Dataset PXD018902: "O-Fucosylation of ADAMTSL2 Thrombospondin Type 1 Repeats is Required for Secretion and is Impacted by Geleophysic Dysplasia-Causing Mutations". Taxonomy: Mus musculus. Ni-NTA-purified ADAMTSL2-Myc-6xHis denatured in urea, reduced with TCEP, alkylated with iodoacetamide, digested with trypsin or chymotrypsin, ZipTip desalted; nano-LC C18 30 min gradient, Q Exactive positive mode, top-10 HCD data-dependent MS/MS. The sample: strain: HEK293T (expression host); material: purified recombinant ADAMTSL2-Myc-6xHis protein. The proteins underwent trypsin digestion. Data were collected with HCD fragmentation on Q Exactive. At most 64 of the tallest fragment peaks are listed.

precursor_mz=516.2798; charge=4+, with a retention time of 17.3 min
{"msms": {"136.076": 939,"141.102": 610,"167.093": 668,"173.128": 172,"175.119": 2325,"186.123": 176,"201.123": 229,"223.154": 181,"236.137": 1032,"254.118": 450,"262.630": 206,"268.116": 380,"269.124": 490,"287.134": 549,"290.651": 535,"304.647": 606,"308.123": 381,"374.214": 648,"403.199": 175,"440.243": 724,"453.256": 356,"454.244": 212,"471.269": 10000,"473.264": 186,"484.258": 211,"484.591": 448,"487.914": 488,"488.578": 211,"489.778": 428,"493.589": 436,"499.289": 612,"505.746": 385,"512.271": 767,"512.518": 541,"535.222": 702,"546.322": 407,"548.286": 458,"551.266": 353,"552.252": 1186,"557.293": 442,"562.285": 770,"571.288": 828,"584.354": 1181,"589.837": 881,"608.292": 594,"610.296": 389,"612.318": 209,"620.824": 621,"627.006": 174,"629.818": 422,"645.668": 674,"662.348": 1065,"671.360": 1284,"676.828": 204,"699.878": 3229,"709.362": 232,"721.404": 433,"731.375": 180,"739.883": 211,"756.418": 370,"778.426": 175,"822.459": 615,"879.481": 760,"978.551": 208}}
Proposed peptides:
1. KGNNHLGYSLVTH[+57.0215]IPAGAR (leaning, 70%)
2. something unlisted (doubtful, 30%)
Observed mass: 2061.090 Da
Marked peaks: 175.119 y1, 374.214 y4, 471.269 y5, 236.137 y5 2+, 584.354 y6, 778.426 y7, 879.481 y8, 440.243 y8 2+, 978.551 y9, 489.778 y9 2+, 546.322 y10 2+, 589.837 y11 2+, 671.360 y12 2+, 699.878 y13 2+, 756.418 y14 2+, 484.258 y18 4+, 186.123 b2, 551.266 b5, 739.883 b13 2+, 493.589 b13 3+, 454.244 y5-NH3, 173.128 int(SL-CO), 201.123 int(SL), 308.123 int(GYS), 136.076 Imm-Y